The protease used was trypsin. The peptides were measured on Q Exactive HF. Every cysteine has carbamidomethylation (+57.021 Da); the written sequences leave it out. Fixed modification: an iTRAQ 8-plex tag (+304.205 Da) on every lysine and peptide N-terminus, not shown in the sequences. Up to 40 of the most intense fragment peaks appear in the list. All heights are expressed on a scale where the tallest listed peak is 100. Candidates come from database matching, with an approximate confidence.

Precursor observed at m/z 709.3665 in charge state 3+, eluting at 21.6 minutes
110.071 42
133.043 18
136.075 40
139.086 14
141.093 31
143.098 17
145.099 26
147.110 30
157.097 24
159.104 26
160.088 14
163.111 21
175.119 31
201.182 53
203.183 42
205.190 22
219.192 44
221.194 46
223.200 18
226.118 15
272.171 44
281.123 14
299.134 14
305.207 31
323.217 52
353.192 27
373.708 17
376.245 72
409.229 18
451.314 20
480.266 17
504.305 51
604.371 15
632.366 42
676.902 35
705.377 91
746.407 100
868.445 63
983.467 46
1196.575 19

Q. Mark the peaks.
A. 175.119 is y1; 272.171 is y2; 409.229 is y3; 480.266 is y4; 705.377 is y6; 353.192 is y6++; 868.445 is y7; 983.467 is y8; 1196.575 is y10; 376.245 is b1; 504.305 is b2; 632.366 is b3; 746.407 is b4; 604.371 is a3; 226.118 is internal PQ; 281.123 is internal NPS-H2O; 299.134 is internal NPS; 110.071 is H immonium; 136.075 is Y immonium

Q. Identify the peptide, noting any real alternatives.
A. AQQNPSNVDYPQAHPR - probable, 90%

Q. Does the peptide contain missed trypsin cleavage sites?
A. Zero.

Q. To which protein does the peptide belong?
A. Presenilin (PSEN1, A0A1B2URB7), residues 441 to 456 (shared; other genes: 1).

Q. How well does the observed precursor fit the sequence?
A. m/z (calc) = 709.3609; error = +7.9 ppm.

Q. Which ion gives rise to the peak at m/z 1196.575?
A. The ion at m/z 1196.575 is y10, corresponding to the last 10 residues (NVDYPQAHPR), charge 1+.